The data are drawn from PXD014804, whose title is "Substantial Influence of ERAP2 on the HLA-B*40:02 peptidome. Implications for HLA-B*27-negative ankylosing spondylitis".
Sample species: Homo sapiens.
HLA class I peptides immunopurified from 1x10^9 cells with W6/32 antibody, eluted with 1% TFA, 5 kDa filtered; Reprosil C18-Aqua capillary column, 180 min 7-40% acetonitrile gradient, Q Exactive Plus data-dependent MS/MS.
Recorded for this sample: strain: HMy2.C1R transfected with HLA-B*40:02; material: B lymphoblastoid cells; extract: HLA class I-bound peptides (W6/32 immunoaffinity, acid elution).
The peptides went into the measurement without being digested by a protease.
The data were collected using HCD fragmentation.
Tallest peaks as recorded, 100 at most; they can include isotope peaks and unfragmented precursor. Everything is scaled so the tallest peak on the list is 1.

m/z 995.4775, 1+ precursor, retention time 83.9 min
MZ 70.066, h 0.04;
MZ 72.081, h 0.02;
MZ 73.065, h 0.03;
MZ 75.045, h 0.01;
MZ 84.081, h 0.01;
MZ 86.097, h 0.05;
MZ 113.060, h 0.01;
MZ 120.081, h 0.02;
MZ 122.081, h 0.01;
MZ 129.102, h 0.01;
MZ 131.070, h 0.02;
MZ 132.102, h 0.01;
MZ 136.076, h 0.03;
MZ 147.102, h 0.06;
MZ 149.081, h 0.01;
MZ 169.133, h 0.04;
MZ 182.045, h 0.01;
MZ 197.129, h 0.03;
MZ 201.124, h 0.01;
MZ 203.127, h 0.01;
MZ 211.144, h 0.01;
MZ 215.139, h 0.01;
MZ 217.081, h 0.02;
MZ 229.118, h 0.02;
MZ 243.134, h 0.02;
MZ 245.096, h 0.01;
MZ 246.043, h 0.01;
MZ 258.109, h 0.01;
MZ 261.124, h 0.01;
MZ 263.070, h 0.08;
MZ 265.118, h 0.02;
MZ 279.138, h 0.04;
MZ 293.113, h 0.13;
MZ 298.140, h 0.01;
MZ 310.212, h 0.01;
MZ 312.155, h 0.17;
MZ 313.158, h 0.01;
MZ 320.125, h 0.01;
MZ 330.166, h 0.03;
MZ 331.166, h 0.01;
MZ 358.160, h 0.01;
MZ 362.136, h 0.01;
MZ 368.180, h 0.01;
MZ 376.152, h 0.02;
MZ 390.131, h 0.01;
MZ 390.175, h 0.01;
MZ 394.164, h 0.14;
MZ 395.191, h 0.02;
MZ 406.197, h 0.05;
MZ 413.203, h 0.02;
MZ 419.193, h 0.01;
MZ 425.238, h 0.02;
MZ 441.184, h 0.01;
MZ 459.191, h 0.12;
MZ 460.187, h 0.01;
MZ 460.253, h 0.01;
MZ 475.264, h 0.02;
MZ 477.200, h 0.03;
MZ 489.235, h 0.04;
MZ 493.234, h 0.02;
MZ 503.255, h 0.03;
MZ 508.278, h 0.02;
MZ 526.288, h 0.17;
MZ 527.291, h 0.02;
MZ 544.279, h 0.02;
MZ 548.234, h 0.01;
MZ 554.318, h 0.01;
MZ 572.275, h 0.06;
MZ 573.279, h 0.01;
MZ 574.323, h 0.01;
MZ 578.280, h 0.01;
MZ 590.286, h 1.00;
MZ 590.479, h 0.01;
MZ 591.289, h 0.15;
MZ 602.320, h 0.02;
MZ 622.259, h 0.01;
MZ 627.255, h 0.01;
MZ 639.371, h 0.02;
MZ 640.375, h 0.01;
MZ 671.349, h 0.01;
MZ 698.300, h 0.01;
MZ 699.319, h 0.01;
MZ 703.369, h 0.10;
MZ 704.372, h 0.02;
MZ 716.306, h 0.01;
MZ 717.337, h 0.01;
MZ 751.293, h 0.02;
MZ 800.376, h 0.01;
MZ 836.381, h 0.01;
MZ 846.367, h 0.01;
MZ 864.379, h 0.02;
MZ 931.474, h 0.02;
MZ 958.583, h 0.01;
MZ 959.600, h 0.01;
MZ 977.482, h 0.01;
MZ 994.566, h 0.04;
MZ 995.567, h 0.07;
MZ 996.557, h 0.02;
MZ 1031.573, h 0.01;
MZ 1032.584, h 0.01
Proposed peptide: YEIPVDM(+15.99)L (firm, 99%)
Modified residues: oxidation on M7; Chemical formula: C45H70N8O15S; Theoretical neutral mass: 994.4681 Da; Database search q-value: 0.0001; From protein: Proteasome subunit alpha type-6 (PSMA6, P60900); Residues: 107-114; Protein's organism: Homo sapiens; Observed mass: 994.470 Da
Ion assignments:
132.102 y_1
279.138 y_2
394.164 y_3
493.234 y_4
590.286 y_5
703.369 y_6
293.113 b_2
406.197 b_3
503.255 b_4
602.320 b_5
717.337 b_6
864.379 b_7
215.139 y_2-CH4SO
330.166 y_3-CH4SO
376.152 y_3-H2O
526.288 y_5-CH4SO
572.275 y_5-H2O
639.371 y_6-CH4SO
846.367 b_7-H2O
265.118 a_2
574.323 a_5
836.381 a_7
931.474 parent-CH4SO
169.133 PV-CO internal
197.129 PV internal
211.144 IP internal
243.134 EI internal
263.070 DM(+15.99) internal
310.212 IPV internal
312.155 PVD internal
362.136 VDM(+15.99) internal
425.238 IPVD internal
459.191 PVDM(+15.99) internal
70.066 immonium P
72.081 immonium V
86.097 immonium L/I
136.076 immonium Y
313.158 PVD internal M+1
331.166 y_3-CH4SO M+1
527.291 y_5-CH4SO M+1
573.279 y_5-H2O M+1
591.289 y_5 M+1
640.375 y_6-CH4SO M+1
704.372 y_6 M+1